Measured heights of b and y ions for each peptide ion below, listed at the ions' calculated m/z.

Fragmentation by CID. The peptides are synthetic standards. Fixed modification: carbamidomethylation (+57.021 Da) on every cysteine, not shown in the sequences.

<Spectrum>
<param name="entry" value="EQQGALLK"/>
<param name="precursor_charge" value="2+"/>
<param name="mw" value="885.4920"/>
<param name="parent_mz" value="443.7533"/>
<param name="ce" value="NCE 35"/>
<mzs>373.281 501.340 629.398 260.197 147.113 386.167 315.203 740.394 757.457 258.108 379.232 627.310 514.226 251.173 443.188 444.318</mzs>
<intensities>1000 941 416 315 228 140 132 105 62 53 30 21 15 13 1 1</intensities>
<annotation>"y3" "y5" "y6" "y2" "y1" "b3" "y6²⁺" "b7" "y7" "b2" "y7²⁺" "b6" "b5" "y5²⁺" "b4" "y4"</annotation>
</Spectrum>

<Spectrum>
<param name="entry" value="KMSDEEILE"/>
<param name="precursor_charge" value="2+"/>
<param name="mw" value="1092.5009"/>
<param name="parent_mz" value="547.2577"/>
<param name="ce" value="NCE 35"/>
<mzs>946.455 833.371 473.731 261.145 834.373 720.287 417.189 591.244 503.271 374.229 747.341 965.413 462.202 632.314 260.143 347.175 296.126</mzs>
<intensities>1000 777 311 293 265 92 66 49 45 33 23 22 16 10 9 6 3</intensities>
<annotation>"b8" "b7" "b8²⁺" "y2" "y7" "b6" "b7²⁺" "b5" "y4" "y3" "y6" "y8" "b4" "y5" "b2" "b3" "b5²⁺"</annotation>
</Spectrum>

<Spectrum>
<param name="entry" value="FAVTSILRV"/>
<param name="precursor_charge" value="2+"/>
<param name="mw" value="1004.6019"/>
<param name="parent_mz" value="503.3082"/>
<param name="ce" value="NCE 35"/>
<mzs>444.769 688.435 787.504 219.113 587.388 387.271 318.181 419.229 394.255 274.187 619.345 888.530 858.541 732.429 500.355 429.774 506.261</mzs>
<intensities>1000 911 635 540 435 329 312 187 156 156 94 52 46 44 11 7 1</intensities>
<annotation>"b8²⁺" "y6" "y7" "b2" "y5" "y3" "b3" "b4" "y7²⁺" "y2" "b6" "b8" "y8" "b7" "y4" "y8²⁺" "b5"</annotation>
</Spectrum>

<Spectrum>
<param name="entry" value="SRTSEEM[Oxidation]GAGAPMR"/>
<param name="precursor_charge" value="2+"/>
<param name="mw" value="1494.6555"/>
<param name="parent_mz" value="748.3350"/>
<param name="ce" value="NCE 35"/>
<mzs>690.305 561.263 935.407 1093.458 1321.551 1252.530 806.365 659.329 403.212 474.249 661.279 626.768 576.245 531.271 244.140 602.308 511.714 1151.482 1022.421 965.399 547.233 345.188 432.220 894.362 837.341 447.685 419.174 330.168 468.207 1190.511 1064.450</mzs>
<intensities>1000 650 477 467 375 373 368 362 321 291 233 232 218 206 149 130 118 117 97 93 80 63 54 53 51 50 48 45 23 19 17</intensities>
<annotation>"b6" "b5" "y9" "b11" "b13" "y12" "y8" "y7" "y3" "y4" "b13²⁺" "y12²⁺" "y11²⁺" "y5" "b2" "y6" "b10²⁺" "y11" "b10" "b9" "b11²⁺" "b3" "b4" "b8" "b7" "b8²⁺" "b7²⁺" "y7²⁺" "y9²⁺" "b12" "y10"</annotation>
</Spectrum>

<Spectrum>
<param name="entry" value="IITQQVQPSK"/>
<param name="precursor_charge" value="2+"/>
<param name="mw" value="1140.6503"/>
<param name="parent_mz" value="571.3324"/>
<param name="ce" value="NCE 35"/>
<mzs>915.489 331.198 811.467 458.248 459.256 683.409 686.383 558.325 227.175 814.442 584.340 995.552 328.223 456.282 514.790 234.145 1028.573 908.520 407.725</mzs>
<intensities>1000 934 758 528 311 295 220 190 175 142 75 55 54 41 39 38 19 14 10</intensities>
<annotation>"y8" "y3" "b7" "y8²⁺" "y4" "b6" "y6" "y5" "b2" "y7" "b5" "b9" "b3" "b4" "y9²⁺" "y2" "y9" "b8" "y7²⁺"</annotation>
</Spectrum>

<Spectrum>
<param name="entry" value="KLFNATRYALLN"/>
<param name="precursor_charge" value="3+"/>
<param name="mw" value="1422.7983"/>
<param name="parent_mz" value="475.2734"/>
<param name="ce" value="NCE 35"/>
<mzs>646.380 589.838 533.296 246.145 648.359 359.229 416.245 497.777 593.329 461.261 430.266 574.335 591.817 425.743 338.195 749.430 503.298 287.671 675.382 375.219 242.186 850.478 133.061 252.152 195.131 1178.668 1035.558</mzs>
<intensities>1000 108 31 17 11 9 7 3 2 2 2 1 1 1 1 1 1 1 1 1 1 1 1 1 1 1 1</intensities>
<annotation>"b11²⁺" "b10²⁺" "b9²⁺" "y2" "y11²⁺" "y3" "b7²⁺" "b8²⁺" "y5" "y8²⁺" "y4" "b5" "y10²⁺" "y7²⁺" "b6²⁺" "y6" "b4" "b5²⁺" "b6" "y6²⁺" "b2" "y7" "y1" "b4²⁺" "b3²⁺" "b10" "y9"</annotation>
</Spectrum>